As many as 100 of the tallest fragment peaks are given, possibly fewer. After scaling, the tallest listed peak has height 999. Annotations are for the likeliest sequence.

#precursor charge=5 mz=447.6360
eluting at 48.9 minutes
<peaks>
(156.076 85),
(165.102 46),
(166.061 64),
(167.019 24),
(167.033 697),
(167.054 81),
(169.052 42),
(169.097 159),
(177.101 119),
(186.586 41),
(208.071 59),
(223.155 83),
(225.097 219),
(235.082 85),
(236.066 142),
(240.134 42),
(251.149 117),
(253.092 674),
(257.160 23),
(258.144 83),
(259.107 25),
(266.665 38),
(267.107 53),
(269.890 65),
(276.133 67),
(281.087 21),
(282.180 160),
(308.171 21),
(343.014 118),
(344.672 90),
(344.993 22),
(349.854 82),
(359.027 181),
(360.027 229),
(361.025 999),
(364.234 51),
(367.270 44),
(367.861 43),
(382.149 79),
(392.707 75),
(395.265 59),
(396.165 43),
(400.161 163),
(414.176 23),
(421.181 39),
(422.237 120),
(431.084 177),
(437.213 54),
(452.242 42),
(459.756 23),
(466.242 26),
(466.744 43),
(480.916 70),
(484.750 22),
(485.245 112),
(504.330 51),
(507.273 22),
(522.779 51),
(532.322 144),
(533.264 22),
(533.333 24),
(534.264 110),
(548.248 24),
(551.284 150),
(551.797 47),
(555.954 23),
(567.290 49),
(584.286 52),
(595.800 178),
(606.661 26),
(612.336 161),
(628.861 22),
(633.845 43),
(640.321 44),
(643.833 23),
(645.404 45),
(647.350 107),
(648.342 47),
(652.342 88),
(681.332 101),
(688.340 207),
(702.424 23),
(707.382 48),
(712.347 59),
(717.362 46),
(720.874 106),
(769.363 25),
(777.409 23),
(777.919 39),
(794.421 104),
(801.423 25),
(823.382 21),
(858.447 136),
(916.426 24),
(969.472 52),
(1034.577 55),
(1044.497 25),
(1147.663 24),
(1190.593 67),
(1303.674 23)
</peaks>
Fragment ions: y5 = 688.340 | y10++ = 595.800 | b3 = 400.161 | y16+++ = 612.336 | internal PAL = 282.180 | y4 = 551.284 | internal PALLH = 532.322 | y7 = 858.447 | y3 = 422.237 | y8-NH3++ = 485.245 | y12++ = 720.874 | b7 = 794.421 | b6 = 681.332 | y5++ = 344.672 | y11++ = 652.342 | y2-NH3 = 258.144 | b3-H2O = 382.149 | y6-NH3++ = 392.707 | y12+++ = 480.916 | y10 = 1190.593 | internal PALL = 395.265 | internal GLHE = 437.213 | y8-NH3 = 969.472 | internal LLH = 364.234 | b9++ = 522.779 | y9++ = 567.290 | b13++ = 717.362 | internal PALLHL = 645.404 | b10+++ = 367.861 | internal HEF-H2O = 396.165 | internal DHPA = 421.181 | b8++ = 466.242 | y6 = 801.423 | y11-NH3++ = 643.833 | y11 = 1303.674 | internal HEF = 414.176 | y2-H2O = 257.160 | y13++ = 777.409 | y8-H2O++ = 484.750 | y4-H2O = 533.264 | internal HLG = 308.171
Proposed sequence: FDHPALLHLGFQGLHEFQK
Match confidence: 99%
Monoisotopic mass: 2233.1433 Da; Error: +0.2 ppm; Bonds covered: 11 of 18; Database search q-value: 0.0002; Observed mass: 2233.144 Da

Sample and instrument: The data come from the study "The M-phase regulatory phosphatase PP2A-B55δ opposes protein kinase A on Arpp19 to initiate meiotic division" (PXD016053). In terms of species, the sample is from Xenopus laevis. The protease here was trypsin. The data come from Q Exactive Plus.